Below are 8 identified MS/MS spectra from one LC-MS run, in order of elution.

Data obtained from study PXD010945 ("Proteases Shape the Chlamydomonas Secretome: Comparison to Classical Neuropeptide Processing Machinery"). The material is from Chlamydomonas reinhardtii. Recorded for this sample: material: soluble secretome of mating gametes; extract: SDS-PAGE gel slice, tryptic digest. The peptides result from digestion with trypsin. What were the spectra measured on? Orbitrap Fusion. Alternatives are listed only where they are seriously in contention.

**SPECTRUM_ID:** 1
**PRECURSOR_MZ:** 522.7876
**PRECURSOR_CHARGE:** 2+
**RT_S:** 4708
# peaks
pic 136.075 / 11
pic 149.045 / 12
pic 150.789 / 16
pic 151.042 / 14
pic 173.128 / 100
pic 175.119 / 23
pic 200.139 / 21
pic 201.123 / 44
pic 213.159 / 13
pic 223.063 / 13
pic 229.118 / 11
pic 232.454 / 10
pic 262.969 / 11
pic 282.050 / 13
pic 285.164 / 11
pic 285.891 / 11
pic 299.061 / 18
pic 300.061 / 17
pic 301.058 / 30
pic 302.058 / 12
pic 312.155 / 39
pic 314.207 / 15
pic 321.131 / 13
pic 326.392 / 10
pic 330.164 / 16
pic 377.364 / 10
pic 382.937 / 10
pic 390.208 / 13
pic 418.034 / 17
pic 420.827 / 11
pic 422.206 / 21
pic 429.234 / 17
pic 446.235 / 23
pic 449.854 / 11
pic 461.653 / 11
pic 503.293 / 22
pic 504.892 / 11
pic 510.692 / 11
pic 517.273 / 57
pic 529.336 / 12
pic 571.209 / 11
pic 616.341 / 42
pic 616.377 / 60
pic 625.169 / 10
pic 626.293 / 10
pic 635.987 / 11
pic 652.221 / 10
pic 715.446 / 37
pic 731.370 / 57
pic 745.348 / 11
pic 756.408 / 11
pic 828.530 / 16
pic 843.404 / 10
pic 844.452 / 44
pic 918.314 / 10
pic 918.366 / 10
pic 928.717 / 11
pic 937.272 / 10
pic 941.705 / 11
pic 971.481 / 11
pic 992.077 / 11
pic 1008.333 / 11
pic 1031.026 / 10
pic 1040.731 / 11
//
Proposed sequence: SLLDVAGVDR (99%)
Calculated monoisotopic mass: 1043.5611 Da | Organism: Chlamydomonas reinhardtii
Peak annotations:
* 175.119 = y1
* 446.235 = y4
* 517.273 = y5
* 616.341 = y6
* 731.370 = y7
* 844.452 = y8
* 201.123 = b2
* 314.207 = b3
* 429.234 = b4
* 173.128 = a2

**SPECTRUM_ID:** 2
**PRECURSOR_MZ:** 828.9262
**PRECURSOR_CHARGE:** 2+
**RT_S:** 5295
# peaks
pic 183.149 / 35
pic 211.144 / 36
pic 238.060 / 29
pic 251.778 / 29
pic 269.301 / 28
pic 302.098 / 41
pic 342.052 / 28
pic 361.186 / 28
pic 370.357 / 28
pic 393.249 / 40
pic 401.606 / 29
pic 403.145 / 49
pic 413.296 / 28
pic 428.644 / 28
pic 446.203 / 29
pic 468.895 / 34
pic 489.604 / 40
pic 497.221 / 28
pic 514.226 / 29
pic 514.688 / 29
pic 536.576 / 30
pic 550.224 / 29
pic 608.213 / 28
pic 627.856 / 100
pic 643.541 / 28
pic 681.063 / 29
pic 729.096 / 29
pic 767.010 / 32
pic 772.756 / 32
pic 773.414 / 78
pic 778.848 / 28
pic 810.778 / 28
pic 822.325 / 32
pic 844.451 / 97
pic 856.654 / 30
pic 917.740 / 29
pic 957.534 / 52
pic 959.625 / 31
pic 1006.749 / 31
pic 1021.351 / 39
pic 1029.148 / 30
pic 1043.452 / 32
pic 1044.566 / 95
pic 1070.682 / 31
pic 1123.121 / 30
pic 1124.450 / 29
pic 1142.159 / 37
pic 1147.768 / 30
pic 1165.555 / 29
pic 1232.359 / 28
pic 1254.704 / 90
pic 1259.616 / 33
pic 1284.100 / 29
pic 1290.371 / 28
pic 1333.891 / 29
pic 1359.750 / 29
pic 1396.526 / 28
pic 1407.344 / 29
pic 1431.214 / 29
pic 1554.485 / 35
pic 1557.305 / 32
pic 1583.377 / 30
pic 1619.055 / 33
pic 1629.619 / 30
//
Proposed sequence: DGETPLSIAGENAAALK (90%)
Calculated monoisotopic mass: 1655.8366 Da | Organism: Chlamydomonas reinhardtii
Peak annotations:
* 773.414 = y8
* 844.451 = y9
* 957.534 = y10
* 1044.566 = y11
* 1254.704 = y13
* 627.856 = y13^2
* 302.098 = b3
* 403.145 = b4

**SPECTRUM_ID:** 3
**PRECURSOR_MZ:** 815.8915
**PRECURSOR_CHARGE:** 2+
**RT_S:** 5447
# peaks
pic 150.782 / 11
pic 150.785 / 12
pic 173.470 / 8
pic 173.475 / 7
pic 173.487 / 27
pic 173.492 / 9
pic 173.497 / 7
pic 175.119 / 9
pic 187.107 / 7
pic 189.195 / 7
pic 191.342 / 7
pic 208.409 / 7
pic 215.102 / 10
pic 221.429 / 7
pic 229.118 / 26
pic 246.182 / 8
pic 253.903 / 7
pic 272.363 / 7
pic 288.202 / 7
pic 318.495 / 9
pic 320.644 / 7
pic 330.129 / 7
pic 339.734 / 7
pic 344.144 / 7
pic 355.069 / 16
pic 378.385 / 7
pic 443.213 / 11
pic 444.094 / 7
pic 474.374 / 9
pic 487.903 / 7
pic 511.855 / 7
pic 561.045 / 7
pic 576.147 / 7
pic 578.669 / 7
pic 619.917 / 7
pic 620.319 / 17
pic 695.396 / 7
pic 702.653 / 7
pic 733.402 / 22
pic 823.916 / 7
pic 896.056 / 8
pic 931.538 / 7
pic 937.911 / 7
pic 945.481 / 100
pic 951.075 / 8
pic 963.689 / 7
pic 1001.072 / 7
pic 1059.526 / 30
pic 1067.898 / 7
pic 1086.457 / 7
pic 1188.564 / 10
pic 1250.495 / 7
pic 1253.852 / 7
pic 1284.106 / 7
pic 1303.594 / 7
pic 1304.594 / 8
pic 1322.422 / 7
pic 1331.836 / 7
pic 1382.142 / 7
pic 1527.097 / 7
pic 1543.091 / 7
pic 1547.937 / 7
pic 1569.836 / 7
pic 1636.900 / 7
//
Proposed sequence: IDVDENPDLSNMLR (99%)
Calculated monoisotopic mass: 1629.7668 Da | Organism: Chlamydomonas reinhardtii
Peak annotations:
* 175.119 = y1
* 288.202 = y2
* 620.319 = y5
* 733.402 = y6
* 945.481 = y8
* 1059.526 = y9
* 1188.564 = y10
* 1303.594 = y11
* 229.118 = b2
* 443.213 = b4
* 330.129 = internal DVD
* 344.144 = internal VDE
* 1304.594 = y11 13C

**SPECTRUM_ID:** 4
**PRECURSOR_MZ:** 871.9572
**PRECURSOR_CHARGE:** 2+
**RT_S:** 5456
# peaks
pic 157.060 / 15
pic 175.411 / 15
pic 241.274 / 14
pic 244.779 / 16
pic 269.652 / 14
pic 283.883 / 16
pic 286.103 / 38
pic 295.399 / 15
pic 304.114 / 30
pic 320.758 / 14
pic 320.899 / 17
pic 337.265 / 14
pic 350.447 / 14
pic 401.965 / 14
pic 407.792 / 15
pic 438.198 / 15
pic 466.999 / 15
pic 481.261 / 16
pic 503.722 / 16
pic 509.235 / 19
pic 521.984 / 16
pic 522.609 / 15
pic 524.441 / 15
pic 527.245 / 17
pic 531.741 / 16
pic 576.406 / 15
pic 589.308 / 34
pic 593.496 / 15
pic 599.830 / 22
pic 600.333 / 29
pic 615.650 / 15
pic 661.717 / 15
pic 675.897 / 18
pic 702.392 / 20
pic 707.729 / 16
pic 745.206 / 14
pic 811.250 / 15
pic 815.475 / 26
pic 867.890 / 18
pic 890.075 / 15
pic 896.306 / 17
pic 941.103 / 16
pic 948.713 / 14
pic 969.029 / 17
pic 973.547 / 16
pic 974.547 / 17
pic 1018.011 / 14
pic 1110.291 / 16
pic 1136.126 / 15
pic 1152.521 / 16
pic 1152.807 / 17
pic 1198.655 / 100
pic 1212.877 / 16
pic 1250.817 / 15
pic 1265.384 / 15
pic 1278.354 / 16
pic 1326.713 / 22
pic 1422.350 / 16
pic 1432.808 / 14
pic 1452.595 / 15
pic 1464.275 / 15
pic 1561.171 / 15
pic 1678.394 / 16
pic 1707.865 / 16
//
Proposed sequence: SSELGAPQSAIIAANWK (90%)
Calculated monoisotopic mass: 1741.8999 Da | Organism: Chlamydomonas reinhardtii
Peak annotations:
* 589.308 = y5
* 702.392 = y6
* 815.475 = y7
* 973.547 = y9
* 1198.655 = y11
* 599.830 = y11^2
* 1326.713 = y13
* 304.114 = b3
* 157.060 = b2-18
* 286.103 = b3-18
* 527.245 = b6-18
* 600.333 = y11^2 13C
* 974.547 = y9 13C

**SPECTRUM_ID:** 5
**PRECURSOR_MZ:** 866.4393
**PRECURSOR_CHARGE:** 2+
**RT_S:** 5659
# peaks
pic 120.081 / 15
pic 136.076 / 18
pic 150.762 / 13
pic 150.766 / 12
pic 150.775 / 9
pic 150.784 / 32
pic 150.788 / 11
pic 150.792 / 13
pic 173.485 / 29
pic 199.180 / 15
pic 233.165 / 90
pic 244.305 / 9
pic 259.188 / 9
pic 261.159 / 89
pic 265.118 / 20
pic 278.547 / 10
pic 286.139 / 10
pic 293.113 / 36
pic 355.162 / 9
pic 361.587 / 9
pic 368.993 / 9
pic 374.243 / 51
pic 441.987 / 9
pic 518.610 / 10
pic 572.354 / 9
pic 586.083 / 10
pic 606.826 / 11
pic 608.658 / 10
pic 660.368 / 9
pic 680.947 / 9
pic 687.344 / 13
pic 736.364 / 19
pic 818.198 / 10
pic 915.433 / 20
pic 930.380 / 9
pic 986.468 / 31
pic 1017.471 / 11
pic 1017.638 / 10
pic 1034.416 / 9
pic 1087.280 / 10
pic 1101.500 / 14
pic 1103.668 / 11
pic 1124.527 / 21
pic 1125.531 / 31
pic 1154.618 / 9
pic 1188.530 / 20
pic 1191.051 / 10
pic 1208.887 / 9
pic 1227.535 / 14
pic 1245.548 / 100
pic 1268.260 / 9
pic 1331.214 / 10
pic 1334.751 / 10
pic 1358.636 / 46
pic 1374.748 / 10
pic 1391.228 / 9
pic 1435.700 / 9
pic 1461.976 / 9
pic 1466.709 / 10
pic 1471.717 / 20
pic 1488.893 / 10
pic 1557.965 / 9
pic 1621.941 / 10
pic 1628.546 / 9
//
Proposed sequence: FIILGSDANNYYVSR (99%)
Calculated monoisotopic mass: 1730.8628 Da | Organism: Chlamydomonas reinhardtii
Peak annotations:
* 687.344 = y5
* 915.433 = y7
* 986.468 = y8
* 1101.500 = y9
* 1188.530 = y10
* 1245.548 = y11
* 1358.636 = y12
* 1471.717 = y13
* 736.364 = y13^2
* 261.159 = b2
* 374.243 = b3
* 1227.535 = y11-18
* 233.165 = a2
* 120.081 = imm. F
* 136.076 = imm. Y

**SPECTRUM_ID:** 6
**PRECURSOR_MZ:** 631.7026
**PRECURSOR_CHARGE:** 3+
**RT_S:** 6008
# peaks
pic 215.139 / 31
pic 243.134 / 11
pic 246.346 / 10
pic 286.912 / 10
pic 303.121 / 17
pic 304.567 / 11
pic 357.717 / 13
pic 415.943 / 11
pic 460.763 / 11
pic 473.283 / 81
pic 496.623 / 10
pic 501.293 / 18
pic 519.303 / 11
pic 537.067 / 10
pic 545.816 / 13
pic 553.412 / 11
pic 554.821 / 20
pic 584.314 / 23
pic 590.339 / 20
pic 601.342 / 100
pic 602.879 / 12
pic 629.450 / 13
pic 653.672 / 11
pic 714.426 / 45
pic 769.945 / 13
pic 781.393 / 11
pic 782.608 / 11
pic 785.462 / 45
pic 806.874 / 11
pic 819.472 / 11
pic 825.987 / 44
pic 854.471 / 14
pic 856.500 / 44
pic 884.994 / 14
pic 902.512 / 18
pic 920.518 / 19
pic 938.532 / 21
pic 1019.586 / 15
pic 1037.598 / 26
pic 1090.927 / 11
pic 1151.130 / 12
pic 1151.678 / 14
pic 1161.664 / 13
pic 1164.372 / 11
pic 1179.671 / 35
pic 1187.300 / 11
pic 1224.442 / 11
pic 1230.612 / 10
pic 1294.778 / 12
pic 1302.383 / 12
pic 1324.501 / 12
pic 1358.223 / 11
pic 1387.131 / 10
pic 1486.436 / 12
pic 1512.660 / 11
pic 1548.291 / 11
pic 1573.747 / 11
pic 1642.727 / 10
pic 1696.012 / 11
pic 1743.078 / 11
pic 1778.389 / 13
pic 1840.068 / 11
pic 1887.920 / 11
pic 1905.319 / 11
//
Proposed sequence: ELLLRPDTVAALQGLQR (90%)
Calculated monoisotopic mass: 1892.0843 Da | Organism: Chlamydomonas reinhardtii
Peak annotations:
* 473.283 = y4
* 601.342 = y5
* 714.426 = y6
* 357.717 = y6^2
* 785.462 = y7
* 856.500 = y8
* 825.987 = y15^2
* 243.134 = b2
* 938.532 = b8
* 1037.598 = b9
* 519.303 = b9^2
* 554.821 = b10^2
* 1179.671 = b11
* 590.339 = b11^2
* 584.314 = y5-17
* 819.472 = b7-18
* 920.518 = b8-18
* 460.763 = b8-18^2
* 1019.586 = b9-18
* 545.816 = b10-18^2
* 1161.664 = b11-18
* 215.139 = a2
* 1151.678 = a11

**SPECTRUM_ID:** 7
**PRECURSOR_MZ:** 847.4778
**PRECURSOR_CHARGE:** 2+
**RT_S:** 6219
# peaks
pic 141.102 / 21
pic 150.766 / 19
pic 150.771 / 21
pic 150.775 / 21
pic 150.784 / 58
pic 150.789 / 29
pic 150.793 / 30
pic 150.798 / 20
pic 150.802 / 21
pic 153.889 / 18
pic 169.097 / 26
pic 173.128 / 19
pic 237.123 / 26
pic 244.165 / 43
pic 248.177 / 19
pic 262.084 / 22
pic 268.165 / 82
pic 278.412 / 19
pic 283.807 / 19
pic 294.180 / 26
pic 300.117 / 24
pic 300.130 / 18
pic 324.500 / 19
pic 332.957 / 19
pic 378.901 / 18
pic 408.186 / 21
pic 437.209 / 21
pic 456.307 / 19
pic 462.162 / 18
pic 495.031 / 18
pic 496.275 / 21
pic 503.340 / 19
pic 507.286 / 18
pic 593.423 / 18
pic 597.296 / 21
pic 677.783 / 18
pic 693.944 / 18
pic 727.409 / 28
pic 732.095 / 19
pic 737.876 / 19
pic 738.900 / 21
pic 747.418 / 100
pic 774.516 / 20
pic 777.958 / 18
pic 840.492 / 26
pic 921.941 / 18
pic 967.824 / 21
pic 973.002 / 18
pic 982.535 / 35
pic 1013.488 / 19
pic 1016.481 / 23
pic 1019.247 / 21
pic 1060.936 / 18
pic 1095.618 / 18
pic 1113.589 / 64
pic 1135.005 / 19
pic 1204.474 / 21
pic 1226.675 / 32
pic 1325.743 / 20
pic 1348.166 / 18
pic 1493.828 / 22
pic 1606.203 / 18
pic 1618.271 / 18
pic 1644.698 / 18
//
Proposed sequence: TVPAVIDSALANANLPK (90%)
Calculated monoisotopic mass: 1692.9410 Da | Organism: Chlamydomonas reinhardtii
Peak annotations:
* 244.165 = y2
* 727.409 = y7
* 840.492 = y8
* 1113.589 = y11
* 1226.675 = y12
* 1325.743 = y13
* 1493.828 = y15
* 747.418 = y15^2
* 738.900 = y15-17^2
* 173.128 = a2
* 268.165 = internal VPA
* 300.130 = internal NAN
* 496.275 = internal PAVID

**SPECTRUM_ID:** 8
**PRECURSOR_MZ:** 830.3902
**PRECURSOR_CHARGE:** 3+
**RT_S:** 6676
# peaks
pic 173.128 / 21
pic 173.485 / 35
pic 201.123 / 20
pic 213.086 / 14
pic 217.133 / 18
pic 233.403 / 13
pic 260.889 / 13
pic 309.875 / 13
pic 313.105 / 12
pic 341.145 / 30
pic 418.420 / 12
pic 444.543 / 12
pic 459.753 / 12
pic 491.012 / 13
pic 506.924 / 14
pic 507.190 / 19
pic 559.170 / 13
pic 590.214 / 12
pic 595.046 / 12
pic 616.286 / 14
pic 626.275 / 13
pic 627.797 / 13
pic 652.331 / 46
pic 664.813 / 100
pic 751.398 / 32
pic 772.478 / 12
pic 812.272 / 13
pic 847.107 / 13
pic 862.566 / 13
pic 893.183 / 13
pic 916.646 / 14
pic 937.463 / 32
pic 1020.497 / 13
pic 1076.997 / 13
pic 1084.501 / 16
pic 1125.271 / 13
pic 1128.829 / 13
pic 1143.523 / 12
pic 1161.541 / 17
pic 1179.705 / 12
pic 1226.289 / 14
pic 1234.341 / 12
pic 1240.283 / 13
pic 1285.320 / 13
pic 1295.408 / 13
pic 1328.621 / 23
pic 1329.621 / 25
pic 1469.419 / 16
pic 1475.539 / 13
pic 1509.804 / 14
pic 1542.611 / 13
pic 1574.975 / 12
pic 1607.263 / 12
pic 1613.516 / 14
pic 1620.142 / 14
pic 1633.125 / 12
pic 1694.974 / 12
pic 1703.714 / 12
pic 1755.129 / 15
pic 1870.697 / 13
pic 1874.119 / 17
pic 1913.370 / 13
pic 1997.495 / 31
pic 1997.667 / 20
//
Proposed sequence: VTPDQYLNTEPFM[Oxidation]DAVADTFAK (90%)
Calculated monoisotopic mass: 2488.1468 Da | Organism: Chlamydomonas reinhardtii
Peak annotations:
* 652.331 = y6
* 751.398 = y7
* 937.463 = y9
* 1084.501 = y10
* 616.286 = y11^2
* 1328.621 = y12
* 664.813 = y12^2
* 201.123 = b2
* 1161.541 = b10
* 1020.497 = y10-64
* 1143.523 = b10-18
* 173.128 = a2
* 341.145 = internal PDQ
* 507.190 = internal PFM[Oxidation]D
* 1329.621 = y12 13C